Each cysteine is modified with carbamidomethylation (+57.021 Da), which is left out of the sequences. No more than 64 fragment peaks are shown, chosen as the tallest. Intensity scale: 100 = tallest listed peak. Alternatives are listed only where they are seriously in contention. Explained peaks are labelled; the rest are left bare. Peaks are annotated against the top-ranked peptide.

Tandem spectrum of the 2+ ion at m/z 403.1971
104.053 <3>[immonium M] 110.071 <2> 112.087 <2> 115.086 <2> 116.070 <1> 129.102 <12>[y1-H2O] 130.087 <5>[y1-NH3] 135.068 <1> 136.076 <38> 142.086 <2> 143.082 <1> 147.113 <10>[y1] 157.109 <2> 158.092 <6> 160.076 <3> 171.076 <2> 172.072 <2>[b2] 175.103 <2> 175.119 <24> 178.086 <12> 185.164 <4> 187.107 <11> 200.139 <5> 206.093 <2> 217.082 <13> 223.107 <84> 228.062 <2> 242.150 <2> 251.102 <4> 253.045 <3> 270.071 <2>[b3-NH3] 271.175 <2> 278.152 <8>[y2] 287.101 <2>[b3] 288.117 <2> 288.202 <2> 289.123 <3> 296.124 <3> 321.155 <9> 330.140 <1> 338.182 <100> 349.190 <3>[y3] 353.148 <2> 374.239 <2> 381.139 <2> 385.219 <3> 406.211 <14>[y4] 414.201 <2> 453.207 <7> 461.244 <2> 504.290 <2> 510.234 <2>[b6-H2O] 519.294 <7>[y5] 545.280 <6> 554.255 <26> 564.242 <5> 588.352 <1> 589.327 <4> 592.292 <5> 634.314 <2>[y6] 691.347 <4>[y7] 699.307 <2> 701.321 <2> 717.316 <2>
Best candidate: NGDLGAMK
ID confidence: 0.90
Mass error: -0.4 ppm; Intensity explained: 15%; Bonds covered: 7 of 7; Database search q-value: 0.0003; Residues whose order the peaks leave open: none

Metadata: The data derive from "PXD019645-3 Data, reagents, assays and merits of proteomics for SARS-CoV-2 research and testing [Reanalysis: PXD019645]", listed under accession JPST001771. Conditions of this sample: material: cells. Digestion enzyme: trypsin. Instrument = Orbitrap Fusion Lumos.